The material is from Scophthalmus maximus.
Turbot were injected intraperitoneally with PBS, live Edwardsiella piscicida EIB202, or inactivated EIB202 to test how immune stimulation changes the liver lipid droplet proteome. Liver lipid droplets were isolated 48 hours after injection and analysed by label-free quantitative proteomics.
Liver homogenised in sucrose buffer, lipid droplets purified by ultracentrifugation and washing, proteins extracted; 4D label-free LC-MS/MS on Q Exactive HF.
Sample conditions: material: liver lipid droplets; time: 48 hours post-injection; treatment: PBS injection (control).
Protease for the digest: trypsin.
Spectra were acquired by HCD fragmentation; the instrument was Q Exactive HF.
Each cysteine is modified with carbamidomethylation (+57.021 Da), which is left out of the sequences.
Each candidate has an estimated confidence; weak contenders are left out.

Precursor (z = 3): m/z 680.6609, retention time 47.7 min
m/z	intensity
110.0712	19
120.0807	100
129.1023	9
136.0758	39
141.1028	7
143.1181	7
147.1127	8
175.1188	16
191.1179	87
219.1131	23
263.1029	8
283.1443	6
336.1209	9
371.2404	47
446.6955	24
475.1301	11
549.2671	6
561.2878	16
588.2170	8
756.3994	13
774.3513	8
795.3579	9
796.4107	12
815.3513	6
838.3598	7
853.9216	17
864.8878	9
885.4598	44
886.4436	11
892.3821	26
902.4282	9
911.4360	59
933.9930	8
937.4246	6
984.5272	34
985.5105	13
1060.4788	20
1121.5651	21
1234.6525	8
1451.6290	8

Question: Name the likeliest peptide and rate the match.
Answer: AFDDEDIIHVEGNVDPVR
Conf.: 0.99

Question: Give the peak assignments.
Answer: 120.08 = imm(F), 191.12 = a2, 911.44 = y16++, 371.24 = y3, 219.11 = b2, 1121.57 = y10, 110.07 = imm(H), 853.92 = y15++, 561.29 = y10++, 175.12 = y1, 756.40 = y7, 796.41 = y14++, 475.13 = internal DDED, 902.43 = y16-H2O++, 1234.65 = y11, 263.10 = internal FD

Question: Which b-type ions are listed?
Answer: b2.

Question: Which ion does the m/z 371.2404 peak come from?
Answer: That's y3 at m/z 371.2404, in other words the last 3 residues (PVR), charge 1+.